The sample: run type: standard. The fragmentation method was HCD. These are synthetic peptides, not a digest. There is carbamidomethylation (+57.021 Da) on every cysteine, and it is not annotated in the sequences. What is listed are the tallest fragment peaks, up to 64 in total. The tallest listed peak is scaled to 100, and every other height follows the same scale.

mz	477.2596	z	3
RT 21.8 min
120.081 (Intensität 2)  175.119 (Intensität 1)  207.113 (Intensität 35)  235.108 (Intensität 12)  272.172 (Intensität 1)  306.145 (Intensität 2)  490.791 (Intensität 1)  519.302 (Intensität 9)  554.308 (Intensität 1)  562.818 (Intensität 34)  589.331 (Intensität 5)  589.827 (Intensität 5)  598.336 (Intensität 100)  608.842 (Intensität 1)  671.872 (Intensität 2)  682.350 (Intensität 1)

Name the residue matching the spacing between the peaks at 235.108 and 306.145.
The spacing of 71.037 matches alanine (A), whose residue mass is 71.037.

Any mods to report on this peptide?
No modification to report.

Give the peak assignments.
175.12 = y1 +R; 490.79 = y8 2+; 519.30 = y9 2+ +G; 562.82 = y10 2+ +S; 598.34 = y11 2+ +A; 671.87 = y12 2+ +F; 235.11 = b2 +SF; 306.15 = b3 +A; 554.31 = y10-NH3 2+; 589.33 = y11-H2O 2+; 589.83 = y11-NH3 2+; 207.11 = a2; 120.08 = immonium F

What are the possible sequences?
SFASGSALIRHQR [99%]

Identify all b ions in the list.
b2 and b3.

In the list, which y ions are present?
y1, y8, y9, y10, y11 and y12.